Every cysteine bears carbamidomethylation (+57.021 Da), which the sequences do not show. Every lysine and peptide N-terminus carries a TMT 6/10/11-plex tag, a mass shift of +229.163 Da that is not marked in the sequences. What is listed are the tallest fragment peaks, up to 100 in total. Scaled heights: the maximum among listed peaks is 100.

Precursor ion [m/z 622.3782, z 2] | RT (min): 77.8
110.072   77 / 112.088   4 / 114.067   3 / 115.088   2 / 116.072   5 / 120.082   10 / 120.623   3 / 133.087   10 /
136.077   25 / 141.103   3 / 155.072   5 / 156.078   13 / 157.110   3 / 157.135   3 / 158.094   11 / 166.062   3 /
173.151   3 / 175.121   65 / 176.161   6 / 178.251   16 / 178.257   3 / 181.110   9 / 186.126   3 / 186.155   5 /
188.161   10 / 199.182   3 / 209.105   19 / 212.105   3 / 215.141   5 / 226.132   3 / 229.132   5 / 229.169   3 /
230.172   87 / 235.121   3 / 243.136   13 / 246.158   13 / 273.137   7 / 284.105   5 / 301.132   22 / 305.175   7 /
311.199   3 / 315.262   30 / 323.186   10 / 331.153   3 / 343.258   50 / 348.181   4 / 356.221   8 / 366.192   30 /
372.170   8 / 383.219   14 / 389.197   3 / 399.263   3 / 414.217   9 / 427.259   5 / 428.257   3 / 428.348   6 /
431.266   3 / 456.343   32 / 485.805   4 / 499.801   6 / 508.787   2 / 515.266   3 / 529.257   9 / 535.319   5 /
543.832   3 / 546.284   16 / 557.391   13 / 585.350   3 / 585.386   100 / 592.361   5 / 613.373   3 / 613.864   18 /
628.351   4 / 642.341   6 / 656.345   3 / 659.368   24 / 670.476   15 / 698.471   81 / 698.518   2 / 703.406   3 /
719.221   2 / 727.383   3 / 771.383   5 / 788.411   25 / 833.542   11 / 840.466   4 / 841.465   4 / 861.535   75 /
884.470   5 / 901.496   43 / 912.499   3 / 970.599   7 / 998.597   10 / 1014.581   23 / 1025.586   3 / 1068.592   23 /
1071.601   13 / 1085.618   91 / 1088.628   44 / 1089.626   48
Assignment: LIEIYHAR (0.99)
Elemental formula: C55[13C]4H95N14[15N]O14 | Calculated mass: 1242.7287 Da | Explained intensity: 69% | Bond coverage: 7 of 7 | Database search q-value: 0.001 | Measured neutral mass: 1242.742 Da | Residues whose order the peaks leave open: none
Marked peaks:
110.072  imm H
112.088  imm R-NH3
136.077  imm Y
157.110  y1-H2O
158.094  y1-NH3
175.121  y1
181.110  internal HA-CO
209.105  internal HA
215.141  internal IE-CO
229.132  y2-NH3
230.172  whole tag
243.136  internal IE
246.158  y2
273.137  internal YH-CO
301.132  internal YH
315.262  a1
343.258  b1
356.221  internal IEI
366.192  y3-NH3
372.170  internal YHA
383.219  y3
414.217  internal IYH
428.348  a2
456.343  b2
499.801  b6++
529.257  y4-NH3
535.319  b7++
546.284  y4
557.391  a3
585.386  b3
613.373  prec-H2O++
613.864  prec-NH3++
642.341  y5-NH3
659.368  y5
670.476  a4
698.471  b4
771.383  y6-NH3
788.411  y6
833.542  a5
861.535  b5
884.470  y7-NH3
901.496  y7
970.599  a6
998.597  b6

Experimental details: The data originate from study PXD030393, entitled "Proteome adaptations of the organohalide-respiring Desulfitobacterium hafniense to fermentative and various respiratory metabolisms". The sample was obtained from Desulfitobacterium hafniense DCB-2. Conditions of this sample: strain: DCB-2; material: cells; extract: OFF-Gel peptide fraction; fraction: 10. Peptides were generated by digestion with trypsin. Instrument = Orbitrap Fusion Lumos; fragmentation = HCD.